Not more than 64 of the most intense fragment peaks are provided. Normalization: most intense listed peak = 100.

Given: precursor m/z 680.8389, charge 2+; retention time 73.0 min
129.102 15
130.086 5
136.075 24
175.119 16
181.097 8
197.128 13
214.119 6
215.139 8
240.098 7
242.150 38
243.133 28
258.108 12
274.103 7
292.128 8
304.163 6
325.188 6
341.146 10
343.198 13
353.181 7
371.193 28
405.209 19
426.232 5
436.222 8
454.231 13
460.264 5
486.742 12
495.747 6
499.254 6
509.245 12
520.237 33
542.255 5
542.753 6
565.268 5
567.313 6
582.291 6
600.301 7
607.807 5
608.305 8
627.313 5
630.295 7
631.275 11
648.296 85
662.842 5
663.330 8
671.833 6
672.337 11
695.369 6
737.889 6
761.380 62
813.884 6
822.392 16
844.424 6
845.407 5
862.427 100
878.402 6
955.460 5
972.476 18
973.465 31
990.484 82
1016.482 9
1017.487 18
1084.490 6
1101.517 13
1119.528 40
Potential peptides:
1. GALEQTIQDTER (99%)
Modified residues: none | Chemical formula: C55H93N17O23 | Calculated mass: 1359.6630 Da | Precursor error: +0.2 ppm | Share of listed intensity explained: 73% | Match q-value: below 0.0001 | Precursor neutral mass: 1359.663 Da | Order taken from the database: G1-L3
Annotation:
175.119	y1
304.163	y2
405.209	y3
520.237	y4
648.296	y5
761.380	y6
862.427	y7
990.484	y8
495.747	y8^2+
1119.528	y9
242.150	b3
371.193	b4
499.254	b5
600.301	b6
631.275	y5-NH3
844.424	y7-H2O
845.407	y7-NH3
972.476	y8-H2O
973.465	y8-NH3
486.742	y8-H2O^2+
1101.517	y9-H2O
607.807	y10-H2O^2+
353.181	b4-H2O
582.291	b6-H2O
695.369	b7-H2O
343.198	a4
671.833	parent-H2O^2+
197.128	int. TI-H2O
215.139	int. TI
240.098	int. EQ-H2O
243.133	int. LE
258.108	int. EQ

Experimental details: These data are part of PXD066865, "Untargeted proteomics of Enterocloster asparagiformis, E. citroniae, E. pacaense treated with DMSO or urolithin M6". Proteolytic enzyme: trypsin. Which instrument? Orbitrap Fusion.